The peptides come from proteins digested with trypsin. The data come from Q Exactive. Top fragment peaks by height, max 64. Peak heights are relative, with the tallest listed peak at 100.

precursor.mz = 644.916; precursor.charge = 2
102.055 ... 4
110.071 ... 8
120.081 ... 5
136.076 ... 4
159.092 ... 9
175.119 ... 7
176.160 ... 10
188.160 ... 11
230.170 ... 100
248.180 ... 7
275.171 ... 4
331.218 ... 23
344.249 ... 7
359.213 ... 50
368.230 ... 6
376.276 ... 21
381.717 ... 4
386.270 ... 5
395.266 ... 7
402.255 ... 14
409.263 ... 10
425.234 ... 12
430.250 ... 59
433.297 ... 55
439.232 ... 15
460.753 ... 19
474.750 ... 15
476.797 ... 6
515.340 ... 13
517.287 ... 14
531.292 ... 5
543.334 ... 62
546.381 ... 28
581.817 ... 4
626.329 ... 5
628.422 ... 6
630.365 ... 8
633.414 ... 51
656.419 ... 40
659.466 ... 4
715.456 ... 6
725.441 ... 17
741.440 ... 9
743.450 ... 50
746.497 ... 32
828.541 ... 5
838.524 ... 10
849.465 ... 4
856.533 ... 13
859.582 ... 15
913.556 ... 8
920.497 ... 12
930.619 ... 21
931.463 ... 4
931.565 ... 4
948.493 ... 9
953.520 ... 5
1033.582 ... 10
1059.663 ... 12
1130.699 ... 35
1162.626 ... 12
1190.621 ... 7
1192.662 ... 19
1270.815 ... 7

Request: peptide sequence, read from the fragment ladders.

Precursor record: m/z 644.916 | charge 2+ | neutral mass 1287.817 Da.

For the y series, read from the C-terminus and start from water plus a proton (19.018):
y1 376.276: +357.258 = K(+229.16)
y2 433.297: +57.021 = G
y3 546.381: +113.084 = L/I
y4 633.414: +87.033 = S
y5 746.497: +113.083 = L/I
y6 859.582: +113.085 = L/I
y7 930.619: +71.037 = A
Subtracting the last y ion from MH+: 358.21 = E with the terminal +229.16

b series | from N-terminus | start H+ (1.007):
b1 359.213: +358.206 = E with the terminal +229.16
b2 430.250: +71.037 = A
b3 543.334: +113.084 = L/I
b4 656.419: +113.085 = L/I
b5 743.450: +87.031 = S
b6 856.533: +113.083 = L/I
b7 913.556: +57.023 = G
Remainder from the last b ion to MH+ minus water: 357.26 = K(+229.16)

The peptide matched here is (+229.16)-EALLSIGK(+229.16); its mass is calculated as 1287.817 Da. The steps do not tell L from I, so the letters chosen there are not shown by the ladders.

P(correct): 99%
Fragment matches:
| m/z | ion |
|---|---|
| 102.055 | imm E |
| 230.170 | tag ion |
| 331.218 | a1 |
| 359.213 | b1 |
| 376.276 | y1 |
| 402.255 | a2 |
| 430.250 | b2 |
| 433.297 | y2 |
| 515.340 | a3 |
| 543.334 | b3 |
| 546.381 | y3 |
| 628.422 | a4 |
| 633.414 | y4 |
| 656.419 | b4 |
| 715.456 | a5 |
| 725.441 | b5-H2O |
| 743.450 | b5 |
| 746.497 | y5 |
| 828.541 | a6 |
| 838.524 | b6-H2O |
| 856.533 | b6 |
| 859.582 | y6 |
| 913.556 | b7 |
| 930.619 | y7 |